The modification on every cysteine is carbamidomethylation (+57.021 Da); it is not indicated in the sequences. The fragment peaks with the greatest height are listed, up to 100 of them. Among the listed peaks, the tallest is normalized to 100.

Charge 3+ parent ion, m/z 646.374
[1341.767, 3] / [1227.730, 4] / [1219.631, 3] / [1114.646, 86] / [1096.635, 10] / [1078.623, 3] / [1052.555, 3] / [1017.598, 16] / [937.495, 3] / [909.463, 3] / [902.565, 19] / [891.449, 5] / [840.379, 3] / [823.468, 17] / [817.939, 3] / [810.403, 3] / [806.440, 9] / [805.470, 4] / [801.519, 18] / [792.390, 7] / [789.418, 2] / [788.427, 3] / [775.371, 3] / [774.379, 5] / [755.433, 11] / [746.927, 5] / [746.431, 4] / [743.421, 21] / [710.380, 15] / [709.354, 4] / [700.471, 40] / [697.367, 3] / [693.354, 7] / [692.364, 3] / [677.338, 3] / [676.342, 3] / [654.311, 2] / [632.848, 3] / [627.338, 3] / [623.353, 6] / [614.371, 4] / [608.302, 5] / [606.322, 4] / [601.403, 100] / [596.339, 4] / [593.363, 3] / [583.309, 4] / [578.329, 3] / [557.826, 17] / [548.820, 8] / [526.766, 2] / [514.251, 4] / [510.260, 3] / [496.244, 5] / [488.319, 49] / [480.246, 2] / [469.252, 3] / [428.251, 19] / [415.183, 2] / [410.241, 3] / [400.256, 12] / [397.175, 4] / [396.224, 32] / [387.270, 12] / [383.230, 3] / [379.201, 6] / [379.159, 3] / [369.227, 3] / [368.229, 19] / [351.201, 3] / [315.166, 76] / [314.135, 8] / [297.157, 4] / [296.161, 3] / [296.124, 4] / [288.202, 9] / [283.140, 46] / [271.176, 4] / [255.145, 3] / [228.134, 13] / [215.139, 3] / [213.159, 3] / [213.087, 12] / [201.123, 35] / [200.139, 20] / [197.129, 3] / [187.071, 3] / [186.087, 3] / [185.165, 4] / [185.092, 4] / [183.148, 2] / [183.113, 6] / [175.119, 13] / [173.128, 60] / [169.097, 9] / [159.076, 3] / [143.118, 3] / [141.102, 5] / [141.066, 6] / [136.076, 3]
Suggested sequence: SINLPANLPDTTVITVLR (99%)
Monoisotopic mass: 1936.0993 Da; Bond coverage: 15 of 17; Order taken from the database: S1-I2, P5-A6
Peak assignments:
- y5, 601.403
- y10, 1114.646
- b3, 315.166
- a2, 173.128
- y4, 488.319
- internal PAN, 283.140
- y6, 700.471
- b2, 201.123
- internal NLPA, 396.224
- internal IN-CO, 200.139
- b4, 428.251
- y8, 902.565
- y7, 801.519
- b8, 823.468
- y10(2+), 557.826
- y9, 1017.598
- b7, 710.380
- y1, 175.119
- internal IN, 228.134
- internal PD, 213.087
- a4, 400.256
- y3, 387.270
- y14(2+), 755.433
- y10-H2O, 1096.635
- b8-NH3, 806.440
- internal PA, 169.097
- y2, 288.202
- y10-H2O(2+), 548.820
- internal PDT, 314.135
- b7-NH3, 693.354
- b2-H2O, 183.113
- internal PA-CO, 141.102
- internal PANLPD, 608.302
- y14-NH3(2+), 746.927
- y11(2+), 614.371
- b3-H2O, 297.157
- internal PD-CO, 185.092
- y11, 1227.730
- internal PDTTV, 514.251
- internal PDT-H2O, 296.124
- y14-H2O(2+), 746.431
- internal VI-CO, 185.165
- y2-NH3, 271.176
- b6, 596.339
- b4-H2O, 410.241
- b12-H2O, 1219.631
- internal IT, 215.139
- internal AN, 186.087
- internal IT-H2O, 197.129
- b6-H2O, 578.329
- y12, 1341.767
- internal VI, 213.159
- internal PDTTVI, 627.338
- internal PDTT, 415.183

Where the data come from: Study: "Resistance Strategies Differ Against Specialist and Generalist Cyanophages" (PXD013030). Sample conditions: organism: Synechococcus; treatment: cyanophage infection. Proteins were cut into peptides with trypsin. Mass spectrometer Q Exactive, fragmentation HCD.